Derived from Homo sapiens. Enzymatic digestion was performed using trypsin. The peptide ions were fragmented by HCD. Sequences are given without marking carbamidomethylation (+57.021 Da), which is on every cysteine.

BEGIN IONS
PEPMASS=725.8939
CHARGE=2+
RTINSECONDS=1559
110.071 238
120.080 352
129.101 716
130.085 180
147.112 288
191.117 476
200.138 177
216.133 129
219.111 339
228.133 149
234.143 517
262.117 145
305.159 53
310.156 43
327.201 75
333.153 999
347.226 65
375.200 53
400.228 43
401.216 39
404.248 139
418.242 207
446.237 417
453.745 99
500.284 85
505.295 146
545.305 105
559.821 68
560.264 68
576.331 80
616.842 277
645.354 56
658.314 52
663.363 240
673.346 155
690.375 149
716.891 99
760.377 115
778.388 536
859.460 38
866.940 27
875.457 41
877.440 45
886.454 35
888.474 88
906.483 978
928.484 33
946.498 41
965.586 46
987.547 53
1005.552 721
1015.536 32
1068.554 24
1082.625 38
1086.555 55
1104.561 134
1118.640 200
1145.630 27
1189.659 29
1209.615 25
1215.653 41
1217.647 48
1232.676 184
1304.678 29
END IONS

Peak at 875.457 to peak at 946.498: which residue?
That is a gap of 71.041, so it matches alanine (A) (residue mass 71.037).

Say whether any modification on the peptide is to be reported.
Modifications to report: none.

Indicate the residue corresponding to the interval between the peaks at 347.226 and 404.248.
The residue mass of glycine (G) is 57.021, which matches the gap of 57.022.

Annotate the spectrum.
147.112 = y1 +K, 234.143 = y2 +S, 347.226 = y3 +L, 404.248 = y4 +G, 505.295 = y5 +T, 576.331 = y6 +A, 663.363 = y7 +S, 778.388 = y8 +D, 906.483 = y9 +K, 453.745 = y9^2, 1005.552 = y10 +V, 1118.640 = y11 +L, 559.821 = y11^2, 1232.676 = y12 +N, 616.842 = y12^2, 690.375 = y13^2 +F, 219.111 = b2 +AF, 333.153 = b3 +N, 446.237 = b4 +L, 545.305 = b5 +V, 875.457 = b8 +KDS, 946.498 = b9 +A, 1104.561 = b11 +TG, 1217.647 = b12 +L, 1304.678 = b13 +S, 129.101 = y1-H2O, 130.085 = y1-NH3, 216.133 = y2-H2O, 645.354 = y7-H2O, 760.377 = y8-H2O, 888.474 = y9-H2O, 987.547 = y10-H2O, 1215.653 = y12-NH3, 928.484 = b9-H2O, 1086.555 = b11-H2O, 191.117 = a2, 305.159 = a3, 418.242 = a4, 716.891 = precursor-H2O^2, 200.138 = int NL-CO, 228.133 = int NL, 262.117 = int FN, 327.201 = int NLV, 375.200 = int FNL, 120.080 = imm. F

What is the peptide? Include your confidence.
AFNLVKDSATGLSK [near certain]